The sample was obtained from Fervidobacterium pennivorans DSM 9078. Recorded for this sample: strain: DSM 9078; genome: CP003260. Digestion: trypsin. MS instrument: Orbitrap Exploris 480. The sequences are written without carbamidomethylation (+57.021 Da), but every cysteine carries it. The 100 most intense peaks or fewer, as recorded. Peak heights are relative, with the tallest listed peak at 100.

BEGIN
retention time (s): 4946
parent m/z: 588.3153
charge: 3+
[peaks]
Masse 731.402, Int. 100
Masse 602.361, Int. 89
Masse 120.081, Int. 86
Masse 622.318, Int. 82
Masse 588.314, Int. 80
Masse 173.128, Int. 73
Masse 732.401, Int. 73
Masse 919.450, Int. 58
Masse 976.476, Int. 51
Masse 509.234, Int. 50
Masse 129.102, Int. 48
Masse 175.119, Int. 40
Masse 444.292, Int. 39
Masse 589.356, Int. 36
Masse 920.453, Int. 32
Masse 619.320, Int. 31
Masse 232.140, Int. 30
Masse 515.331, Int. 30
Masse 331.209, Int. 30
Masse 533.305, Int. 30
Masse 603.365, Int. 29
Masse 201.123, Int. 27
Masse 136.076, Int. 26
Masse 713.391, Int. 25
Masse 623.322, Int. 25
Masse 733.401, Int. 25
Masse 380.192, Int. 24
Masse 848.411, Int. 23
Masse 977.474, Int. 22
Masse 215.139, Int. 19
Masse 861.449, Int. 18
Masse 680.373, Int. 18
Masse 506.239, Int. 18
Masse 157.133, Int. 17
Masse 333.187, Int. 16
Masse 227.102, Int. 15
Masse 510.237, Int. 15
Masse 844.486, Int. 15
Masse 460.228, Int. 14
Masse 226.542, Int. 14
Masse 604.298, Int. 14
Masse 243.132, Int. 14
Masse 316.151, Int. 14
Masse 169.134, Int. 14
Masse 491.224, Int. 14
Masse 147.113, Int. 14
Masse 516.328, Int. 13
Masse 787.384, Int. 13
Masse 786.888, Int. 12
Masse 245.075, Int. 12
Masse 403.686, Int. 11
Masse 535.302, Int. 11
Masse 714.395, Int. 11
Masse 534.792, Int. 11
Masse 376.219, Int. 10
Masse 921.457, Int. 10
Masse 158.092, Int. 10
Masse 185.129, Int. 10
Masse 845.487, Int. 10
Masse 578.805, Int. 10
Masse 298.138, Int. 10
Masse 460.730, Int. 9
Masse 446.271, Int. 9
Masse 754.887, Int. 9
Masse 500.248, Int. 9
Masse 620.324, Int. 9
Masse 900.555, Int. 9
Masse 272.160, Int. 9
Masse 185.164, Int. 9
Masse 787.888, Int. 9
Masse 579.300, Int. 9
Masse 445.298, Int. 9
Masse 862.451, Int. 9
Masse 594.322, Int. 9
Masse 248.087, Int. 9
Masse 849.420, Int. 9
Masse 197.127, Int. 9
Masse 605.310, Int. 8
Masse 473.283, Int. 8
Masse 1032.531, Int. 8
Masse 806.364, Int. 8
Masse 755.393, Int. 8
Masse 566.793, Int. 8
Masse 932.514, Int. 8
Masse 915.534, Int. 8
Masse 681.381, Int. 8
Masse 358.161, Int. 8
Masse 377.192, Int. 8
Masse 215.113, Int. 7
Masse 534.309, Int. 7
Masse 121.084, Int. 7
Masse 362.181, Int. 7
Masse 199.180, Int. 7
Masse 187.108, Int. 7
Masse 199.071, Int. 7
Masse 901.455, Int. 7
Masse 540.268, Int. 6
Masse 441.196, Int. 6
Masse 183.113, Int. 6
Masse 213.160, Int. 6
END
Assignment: EIHEIPEAIESALVGR
Estimated probability: 0.99
Other contenders: none
Modified residues: none
Formula: C77H127N21O26
Theoretical neutral mass: 1761.9261 Da
Mass error: -1.2 ppm
Intensity explained: 52%
Backbone bonds with an ion: 13 of 15
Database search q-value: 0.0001
Organism: Fervidobacterium pennivorans
Precursor neutral mass: 1761.924 Da
Stretches of unproven order: E1-I2, P6-E7
What each peak is: 731.402 = y7, 602.361 = y6, 622.318 = b5, 588.314 = prec+++, 919.450 = b8, 509.234 = b4, 175.119 = y1, 444.292 = y4, 920.453 = b8 isotope, 232.140 = y2, 515.331 = y5, 331.209 = y3, 603.365 = y6 isotope, 713.391 = y7-H2O, 623.322 = b5 isotope, 380.192 = b3, 848.411 = b7, 215.139 = a2, 157.133 = internal-AI-CO, 227.102 = internal-PE, 510.237 = b4 isotope, 844.486 = y8, 460.228 = b8++, 243.132 = b2, 491.224 = b4-H2O, 714.395 = y7-H2O isotope, 921.457 = b8 2nd isotope, 158.092 = y1-NH3, 185.129 = internal-AI, 845.487 = y8 isotope, 298.138 = internal-PEA, 460.730 = b8++ isotope, 272.160 = internal-SAL, 185.164 = internal-LV-CO, 445.298 = y4 isotope, 594.322 = a5, 849.420 = b7 isotope, 1032.531 = b9, 215.113 = y2-NH3, 362.181 = b3-H2O, 540.268 = internal-PEAIE, 213.160 = internal-LV
Apparently also in the isolation window: SLDELIEMAR, charge 2, m/z 588.80; its peaks: 201.123 = b2, 316.151 = b3, 506.239 = y4, 619.320 = y5, 732.401 = y6, 861.449 = y7, 976.476 = y8